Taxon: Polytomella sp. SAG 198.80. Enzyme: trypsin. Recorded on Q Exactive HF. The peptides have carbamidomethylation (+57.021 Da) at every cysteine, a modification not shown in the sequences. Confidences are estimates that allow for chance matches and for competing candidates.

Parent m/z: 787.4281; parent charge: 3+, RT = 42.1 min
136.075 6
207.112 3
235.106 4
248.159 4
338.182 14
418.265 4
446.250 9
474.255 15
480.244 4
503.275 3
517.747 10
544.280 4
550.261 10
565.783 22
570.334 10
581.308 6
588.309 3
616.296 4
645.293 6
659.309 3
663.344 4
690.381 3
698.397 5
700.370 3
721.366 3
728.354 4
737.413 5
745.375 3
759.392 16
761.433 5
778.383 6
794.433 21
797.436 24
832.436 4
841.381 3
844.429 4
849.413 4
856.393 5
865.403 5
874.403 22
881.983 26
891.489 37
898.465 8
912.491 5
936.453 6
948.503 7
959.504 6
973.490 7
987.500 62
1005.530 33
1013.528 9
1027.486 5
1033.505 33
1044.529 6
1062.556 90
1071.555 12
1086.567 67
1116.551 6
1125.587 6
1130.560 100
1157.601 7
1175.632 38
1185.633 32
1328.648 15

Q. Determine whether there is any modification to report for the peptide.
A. None to report.

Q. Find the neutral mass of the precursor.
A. 2359.262 Da [(m/z − 1.00728) × 3].

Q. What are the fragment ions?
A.
- y4, 418.27
- y7, 737.41
- y8, 794.43
- y9, 891.49
- y9^2, 446.25
- y10, 948.50
- y11, 1005.53
- y11^2, 503.28
- y12, 1062.56
- y13, 1175.63
- b7, 759.39
- b8, 874.40
- b9, 987.50
- b10, 1086.57
- b11, 1185.63
- y12-H2O, 1044.53
- b8-H2O, 856.39
- b18-NH3^2, 832.44
- a9, 959.50
- immonium Y, 136.08

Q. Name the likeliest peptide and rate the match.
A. STAEEKIDLVVIGGGPGGYVASIK
Confidence in the match: very strong

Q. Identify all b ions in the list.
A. b7, b8, b9, b10 and b11.

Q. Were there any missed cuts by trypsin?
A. Number missed: 1, directly after K6.

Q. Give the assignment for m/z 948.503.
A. You are looking at y10 at m/z 948.503, which corresponds to the last 10 residues (GPGGYVASIK), charge 1+.